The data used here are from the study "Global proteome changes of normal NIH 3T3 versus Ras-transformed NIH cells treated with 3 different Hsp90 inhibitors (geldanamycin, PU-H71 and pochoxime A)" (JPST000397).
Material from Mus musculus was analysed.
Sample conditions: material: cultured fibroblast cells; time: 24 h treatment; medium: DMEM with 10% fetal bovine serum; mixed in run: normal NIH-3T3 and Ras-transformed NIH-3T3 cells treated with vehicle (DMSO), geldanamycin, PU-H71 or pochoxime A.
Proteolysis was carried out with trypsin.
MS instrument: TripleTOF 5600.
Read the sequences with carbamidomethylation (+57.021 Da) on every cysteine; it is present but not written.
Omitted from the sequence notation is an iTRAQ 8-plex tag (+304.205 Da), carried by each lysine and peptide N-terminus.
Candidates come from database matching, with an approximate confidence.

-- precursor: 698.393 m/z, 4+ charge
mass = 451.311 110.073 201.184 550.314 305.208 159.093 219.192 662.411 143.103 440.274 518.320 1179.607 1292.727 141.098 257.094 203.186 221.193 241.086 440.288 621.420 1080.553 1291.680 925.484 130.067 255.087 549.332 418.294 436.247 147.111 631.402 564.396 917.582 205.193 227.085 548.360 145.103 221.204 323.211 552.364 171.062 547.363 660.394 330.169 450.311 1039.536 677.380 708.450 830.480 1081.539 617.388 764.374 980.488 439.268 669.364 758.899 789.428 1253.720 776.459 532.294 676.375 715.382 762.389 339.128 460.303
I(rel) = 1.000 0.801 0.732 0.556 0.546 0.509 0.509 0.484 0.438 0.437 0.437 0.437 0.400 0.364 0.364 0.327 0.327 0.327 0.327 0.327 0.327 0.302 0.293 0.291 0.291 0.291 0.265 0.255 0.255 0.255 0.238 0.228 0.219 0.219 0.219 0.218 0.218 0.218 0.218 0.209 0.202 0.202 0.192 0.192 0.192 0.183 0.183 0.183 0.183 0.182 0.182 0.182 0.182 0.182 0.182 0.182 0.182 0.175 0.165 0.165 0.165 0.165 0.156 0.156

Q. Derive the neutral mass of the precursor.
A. 2789.543 Da, calculated as (m/z − 1.00728) × 4.

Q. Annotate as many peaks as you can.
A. 451.31 = y1 +K; 564.40 = y2 +L; 621.42 = y3 +G; 436.25 = b1 +M; 549.33 = b2 +L; 662.41 = b3 +I; 1080.55 = b7; 1179.61 = b8 +V; 1292.73 = b9 +L; 715.38 = b10++ +H; 758.90 = b11++ +S; 547.36 = y2-NH3; 110.07 = imm. H; 159.09 = imm. W; 305.21 = whole tag

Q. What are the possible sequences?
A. MLISSEDVLHSWAVPSLGLK, 99%